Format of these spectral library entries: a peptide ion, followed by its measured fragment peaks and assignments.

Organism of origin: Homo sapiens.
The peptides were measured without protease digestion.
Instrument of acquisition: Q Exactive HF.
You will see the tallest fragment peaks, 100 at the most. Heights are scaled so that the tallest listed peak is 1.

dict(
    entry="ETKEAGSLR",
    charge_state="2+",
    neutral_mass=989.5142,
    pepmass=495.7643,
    data={70.066: 0.23, 72.081: 0.06, 83.689: 0.02, 83.695: 0.07, 83.704: 0.03, 84.045: (0.04, "imm(E-H2O)"), 84.081: (0.52, "imm(K-NH3)"), 86.097: (0.11, "imm(L/I)"), 101.108: (0.02, "imm(K)"), 102.056: (0.03, "a1"), 110.072: 0.16, 115.087: 0.04, 129.103: 1.00, 130.762: 0.03, 130.775: 0.09, 130.780: 0.02, 130.785: 0.02, 130.791: 0.02, 137.358: 0.02, 140.071: 0.02, 143.081: 0.01, 147.113: 0.02, 155.082: 0.03, 155.118: 0.01, 158.093: (0.02, "y1-NH3"), 158.897: 0.01, 173.093: 0.04, 175.119: (0.06, "y1"), 183.077: 0.03, 183.113: 0.01, 185.092: 0.04, 195.114: 0.03, 195.864: 0.01, 201.087: 0.03, 203.103: (0.02, "a2"), 211.090: 0.01, 212.140: 0.02, 213.087: (0.02, "b2-H2O"), 219.199: 0.01, 225.098: 0.05, 226.119: 0.01, 226.155: 0.08, 230.151: 0.04, 231.098: (0.01, "b2"), 240.134: 0.04, 244.130: 0.02, 257.197: 0.02, 280.816: 0.01, 282.226: 0.01, 288.203: (0.01, "y2"), 300.185: 0.01, 325.223: 0.01, 329.704: 0.01, 341.182: (0.02, "b3-H2O"), 355.140: 0.01, 360.235: 0.02, 365.158: 0.04, 375.235: (0.02, "y3"), 380.719: (0.03, "y7²⁺"), 384.195: 0.02, 391.978: 0.07, 409.987: 0.02, 420.323: 0.01, 431.242: (0.04, "y8²⁺"), 432.256: (0.17, "y4"), 438.225: 0.02, 442.232: 0.02, 452.214: 0.03, 460.003: 0.04, 470.225: (0.07, "b4-H2O"), 477.506: 0.01, 478.014: 0.03, 487.260: 0.07, 488.234: (0.02, "b4"), 488.331: 0.02, 489.279: 0.02, 503.294: (0.38, "y5"), 523.119: 0.03, 529.308: 0.07, 585.384: 0.06, 590.325: 0.03, 592.641: 0.02, 600.336: 0.02, 614.325: (0.03, "y6-H2O"), 632.337: (0.42, "y6"), 654.335: 0.02, 669.369: 0.05, 677.360: 0.08, 756.401: 0.05, 760.430: (0.08, "y7"), 790.442: 0.03, 954.499: 0.05, 972.509: 0.27, 990.524: (0.06, "precursor")}
)
Confidence: confident

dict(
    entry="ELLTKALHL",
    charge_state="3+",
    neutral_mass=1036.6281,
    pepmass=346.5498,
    data={72.082: 0.04, 74.061: (0.04, "imm(T)"), 83.707: 0.04, 86.097: (1.00, "imm(L/I)"), 97.065: 0.05, 104.053: 0.04, 109.065: 0.03, 111.045: 0.02, 113.060: 0.04, 123.081: 0.03, 129.103: 0.25, 130.779: 0.03, 130.803: 0.02, 132.102: (0.05, "y1"), 139.076: 0.02, 150.059: 0.04, 167.082: 0.15, 167.155: 0.09, 169.086: 0.02, 173.129: 0.02, 187.144: 0.04, 197.129: 0.26, 199.181: 0.02, 201.123: 0.03, 203.103: 0.04, 209.363: 0.02, 212.140: (0.02, "internal-TK-H2O"), 215.139: (0.07, "a2"), 219.102: 0.02, 219.136: 0.08, 225.124: (0.01, "b2-H2O"), 229.122: 0.01, 230.150: (0.03, "internal-TK"), 239.154: 0.04, 241.123: 0.02, 247.133: 0.01, 251.151: (0.03, "y2-H2O"), 257.124: 0.03, 259.133: 0.02, 269.118: 0.03, 269.143: 0.04, 269.161: (0.15, "y2"), 275.201: 0.02, 287.092: 0.02, 287.128: 0.03, 287.164: 0.01, 289.144: 0.02, 300.192: 0.03, 301.144: 0.02, 305.140: 0.02, 311.093: 0.01, 311.129: 0.02, 311.149: 0.02, 311.166: 0.02, 322.188: (0.05, "internal-ALH"), 328.212: 0.02, 329.102: 0.03, 329.140: 0.05, 329.176: 0.05, 341.716: (0.01, "y6²⁺"), 382.246: (0.02, "y3"), 390.359: 0.07, 450.283: (0.03, "internal-KALH"), 453.282: (0.16, "y4"), 523.167: 0.02, 523.335: 0.01, 551.332: 0.04, 561.312: 0.01, 581.377: (0.09, "y5"), 682.424: (0.05, "y6"), 1018.961: 0.01}
)
Confidence: confident